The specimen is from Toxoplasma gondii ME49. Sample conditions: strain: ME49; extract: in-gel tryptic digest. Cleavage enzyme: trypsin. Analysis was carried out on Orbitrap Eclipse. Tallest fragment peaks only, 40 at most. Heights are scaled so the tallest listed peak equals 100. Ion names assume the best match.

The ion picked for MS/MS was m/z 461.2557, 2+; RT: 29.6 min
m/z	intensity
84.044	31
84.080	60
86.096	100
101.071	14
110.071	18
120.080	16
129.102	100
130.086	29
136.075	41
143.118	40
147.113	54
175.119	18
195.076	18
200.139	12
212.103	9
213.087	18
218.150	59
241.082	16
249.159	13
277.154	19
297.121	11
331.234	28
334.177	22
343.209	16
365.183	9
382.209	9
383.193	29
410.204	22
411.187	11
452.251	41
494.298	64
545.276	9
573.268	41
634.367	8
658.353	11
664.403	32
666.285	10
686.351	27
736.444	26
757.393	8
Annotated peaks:
- y1, 147.113
- y2, 218.150
- y3, 331.234
- y4, 494.298
- y6, 664.403
- y1-H2O, 129.102
- y1-NH3, 130.086
- y2-H2O, 200.139
- b2-NH3, 241.082
- b3-H2O, 297.121
- b4-H2O, 410.204
- b4-NH3, 411.187
- b5-H2O, 573.268
- b6-H2O, 686.351
- b7-H2O, 757.393
- a1, 101.071
- prec-H2O++, 452.251
- internal-IY-CO, 249.159
- internal-IY, 277.154
- internal-GIY, 334.177
- E-H2O immonium, 84.044
- K-NH3 immonium, 84.080
- L/I immonium, 86.096
- Y immonium, 136.075
Best candidate: QEGIYLAK - firm
Chemical formula: C42H68N10O13
Precursor error: +0.1 ppm
Bonds covered: 5 of 7
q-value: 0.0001
Source protein: NADH:ubiquinone reductase (non-electrogenic) (TGME49_288830, S8EWS1)
Protein positions: 558-565
Measured neutral mass: 920.497 Da
Residues the ladder does not order: Q1-E2, G3-I4